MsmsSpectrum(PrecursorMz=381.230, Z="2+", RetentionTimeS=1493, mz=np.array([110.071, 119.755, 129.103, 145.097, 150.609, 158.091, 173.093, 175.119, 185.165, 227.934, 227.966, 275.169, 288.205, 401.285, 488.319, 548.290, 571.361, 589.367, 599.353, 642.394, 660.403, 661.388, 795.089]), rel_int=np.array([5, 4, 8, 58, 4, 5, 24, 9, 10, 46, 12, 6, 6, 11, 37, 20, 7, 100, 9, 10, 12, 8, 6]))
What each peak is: y1+ at 175.119 | y2+ at 288.205 | y3+ at 401.285 | y4+ at 488.319 | y5+ at 589.367 | y6+ at 660.403 | b2+ at 173.093 | y1-NH3+ at 158.091 | y5-H2O+ at 571.361 | y6-H2O+ at 642.394 | a2+ at 145.097
Rank 1: TATSLLR 99%
Modified residues: none
Calculated mass: 760.4443 Da
Share of listed intensity explained: 67%
Bond coverage: 6 of 6
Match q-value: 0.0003
Measured neutral mass: 760.445 Da

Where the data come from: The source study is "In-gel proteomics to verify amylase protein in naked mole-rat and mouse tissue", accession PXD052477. Species in the dataset: Mus musculus and Heterocephalus glaber. Cleavage enzyme: trypsin. Mass spectrometer Orbitrap Exploris 480, fragmentation HCD.